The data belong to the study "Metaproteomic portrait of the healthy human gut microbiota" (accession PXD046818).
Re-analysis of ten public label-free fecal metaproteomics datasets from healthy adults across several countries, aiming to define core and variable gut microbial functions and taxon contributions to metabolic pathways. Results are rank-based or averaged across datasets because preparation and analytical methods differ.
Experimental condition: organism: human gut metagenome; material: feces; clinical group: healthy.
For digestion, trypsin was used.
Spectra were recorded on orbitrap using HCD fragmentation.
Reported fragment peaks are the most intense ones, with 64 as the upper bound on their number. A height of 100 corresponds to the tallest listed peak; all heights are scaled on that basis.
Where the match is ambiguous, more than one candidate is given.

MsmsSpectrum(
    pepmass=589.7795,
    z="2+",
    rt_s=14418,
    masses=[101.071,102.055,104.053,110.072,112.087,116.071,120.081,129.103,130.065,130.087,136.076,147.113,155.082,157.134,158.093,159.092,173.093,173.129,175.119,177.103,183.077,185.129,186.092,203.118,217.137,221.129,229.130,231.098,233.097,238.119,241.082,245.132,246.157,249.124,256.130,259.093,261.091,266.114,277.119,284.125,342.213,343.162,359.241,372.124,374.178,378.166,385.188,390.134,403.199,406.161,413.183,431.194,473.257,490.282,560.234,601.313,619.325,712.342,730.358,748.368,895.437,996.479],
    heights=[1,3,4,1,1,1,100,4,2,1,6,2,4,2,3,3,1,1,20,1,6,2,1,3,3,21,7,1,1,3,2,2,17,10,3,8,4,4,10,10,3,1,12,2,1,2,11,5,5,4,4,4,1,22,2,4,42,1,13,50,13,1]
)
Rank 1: [Gln->pyro-Glu]-QATFEEMIAR, probability 99%
Chemical formula: C51H79N13O17S
Calculated mass: 1177.5438 Da
Precursor error: +0.6 ppm
Matched intensity: 91%
Backbone bonds with an ion: 8 of 9
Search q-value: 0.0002
Stretches of unproven order: Q1-A2
Peak identities:
m/z 101.071: immonium Q
m/z 102.055: immonium E
m/z 104.053: immonium M
m/z 112.087: immonium R-NH3
m/z 120.081: immonium F
m/z 155.082: a2
m/z 157.134: int IA-CO
m/z 158.093: y1-NH3
m/z 173.093: int AT
m/z 175.119: y1
m/z 183.077: b2
m/z 185.129: int IA
m/z 217.137: int MI-CO
m/z 221.129: int TF-CO
m/z 229.130: y2-NH3
m/z 231.098: int EE-CO
m/z 233.097: int EM-CO
m/z 241.082: int EE-H2O
m/z 245.132: int MI
m/z 246.157: y2
m/z 249.124: int TF
m/z 256.130: a3
m/z 259.093: int EE
m/z 261.091: int EM
m/z 266.114: b3-H2O
m/z 277.119: int FE
m/z 284.125: b3
m/z 342.213: y3-NH3
m/z 359.241: y3
m/z 372.124: int EEM-H2O
m/z 374.178: int EMI
m/z 378.166: int TFE
m/z 390.134: int EEM
m/z 403.199: a4
m/z 406.161: int FEE
m/z 413.183: b4-H2O
m/z 431.194: b4
m/z 473.257: y4-NH3
m/z 490.282: y4
m/z 560.234: b5
m/z 601.313: y5-H2O
m/z 619.325: y5
m/z 730.358: y6-H2O
m/z 748.368: y6
m/z 895.437: y7
m/z 996.479: y8